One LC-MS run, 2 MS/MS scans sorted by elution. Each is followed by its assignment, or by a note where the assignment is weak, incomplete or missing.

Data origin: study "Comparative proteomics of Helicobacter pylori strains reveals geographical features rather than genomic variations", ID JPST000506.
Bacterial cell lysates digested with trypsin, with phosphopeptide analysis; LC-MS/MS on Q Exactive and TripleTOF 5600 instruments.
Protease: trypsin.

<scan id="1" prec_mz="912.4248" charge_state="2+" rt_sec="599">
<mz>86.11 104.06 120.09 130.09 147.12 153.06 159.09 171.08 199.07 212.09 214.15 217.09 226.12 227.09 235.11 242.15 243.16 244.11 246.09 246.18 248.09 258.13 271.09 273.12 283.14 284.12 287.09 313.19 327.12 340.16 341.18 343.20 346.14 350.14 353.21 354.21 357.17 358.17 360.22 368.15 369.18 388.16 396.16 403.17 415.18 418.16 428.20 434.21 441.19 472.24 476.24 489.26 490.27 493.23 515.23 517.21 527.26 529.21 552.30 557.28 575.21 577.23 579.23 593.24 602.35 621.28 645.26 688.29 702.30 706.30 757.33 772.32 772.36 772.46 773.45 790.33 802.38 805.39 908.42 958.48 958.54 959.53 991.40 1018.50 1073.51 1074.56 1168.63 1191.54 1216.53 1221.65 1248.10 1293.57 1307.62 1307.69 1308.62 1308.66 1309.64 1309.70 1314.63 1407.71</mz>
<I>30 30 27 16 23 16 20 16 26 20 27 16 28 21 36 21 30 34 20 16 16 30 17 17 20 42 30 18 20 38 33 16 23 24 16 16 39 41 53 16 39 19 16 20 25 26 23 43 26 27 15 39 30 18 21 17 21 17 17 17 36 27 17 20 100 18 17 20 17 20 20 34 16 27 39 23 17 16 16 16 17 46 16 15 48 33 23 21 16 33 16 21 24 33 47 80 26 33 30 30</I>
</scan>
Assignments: 246.18 (y_2+ +VK); 360.22 (y_3+ +N); 602.35 (y_5+ +LE); 772.46 (y_7+ +GI); 958.54 (y_8+ +W); 246.09 (b_3+ +MGG); 517.21 (b_6+ +N(deam)GV); 130.09 (y_1-NH3+); 343.20 (y_3-NH3+); 472.24 (y_4-NH3+); 159.09 (immonium W)
Interpretation: MGGN(deam)GVSFDWGILENVK
Match probability: 55%

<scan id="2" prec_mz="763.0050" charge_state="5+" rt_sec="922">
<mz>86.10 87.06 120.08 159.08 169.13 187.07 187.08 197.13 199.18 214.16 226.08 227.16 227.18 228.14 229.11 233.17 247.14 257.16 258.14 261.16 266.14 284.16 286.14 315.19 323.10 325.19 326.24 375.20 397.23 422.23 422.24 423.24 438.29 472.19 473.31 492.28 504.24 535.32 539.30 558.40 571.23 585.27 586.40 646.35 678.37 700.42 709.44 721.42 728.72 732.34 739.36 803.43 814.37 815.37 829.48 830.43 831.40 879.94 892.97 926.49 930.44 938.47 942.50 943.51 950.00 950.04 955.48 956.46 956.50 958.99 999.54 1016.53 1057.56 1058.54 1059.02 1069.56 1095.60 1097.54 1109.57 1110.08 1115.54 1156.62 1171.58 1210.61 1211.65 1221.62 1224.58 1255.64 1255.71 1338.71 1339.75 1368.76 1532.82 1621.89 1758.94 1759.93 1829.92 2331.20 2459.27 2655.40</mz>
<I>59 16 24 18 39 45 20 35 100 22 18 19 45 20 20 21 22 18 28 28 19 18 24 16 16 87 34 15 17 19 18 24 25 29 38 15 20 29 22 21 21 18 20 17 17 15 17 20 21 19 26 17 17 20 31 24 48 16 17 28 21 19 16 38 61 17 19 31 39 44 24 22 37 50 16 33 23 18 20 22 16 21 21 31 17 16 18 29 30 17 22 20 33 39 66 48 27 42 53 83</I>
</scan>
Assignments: 422.24 (y_3+ +FQK); 535.32 (y_4+ +I); 1210.61 (y_10+); 1338.71 (y_11+ +K); 1532.82 (y_12+ +H(cam)); 1758.94 (y_14+ +PE); 879.94 (y_14++); 1829.92 (y_15+ +A); 958.99 (y_16++ +S); 1109.57 (y_19++ +TSI); 2331.20 (y_20+ +L); 2459.27 (y_21+ +Q); 2655.40 (y_23+ +PV); 227.18 (b_2+ +LI); 326.24 (b_3+ +V); 473.31 (b_4+ +F); 586.40 (b_5+ +L); 700.42 (b_6+ +N); 829.48 (b_7+ +E); 943.51 (b_8+ +N); 1057.56 (b_9+ +N); 1156.62 (b_10+ +V); 1016.53 (b_27+++); 257.16 (y_2-H2O+); 258.14 (y_2-NH3+); 646.35 (y_5-NH3+); 950.00 (y_16-H2O++); 1221.62 (y_21-NH3++); 1368.76 (y_24-H2O++); 926.49 (b_8-NH3+); 1759.93 (b_31-H2O++); 199.18 (a_2+); 558.40 (a_5+); 325.19 (int(PVQ)); 375.20 (int(FLN)); 504.24 (int(FLNE)); 87.06 (immonium N)
Interpretation: LIVFLNENNVPVQLTSISAPEH(cam)KFEGLTQIFQK
Match probability: 55%
Other contenders: LIVFLNENNVPVQLTSISAPEHK(cam)FEGLTQIFQK, probability 5%
Same sequence; the site is what is uncertain.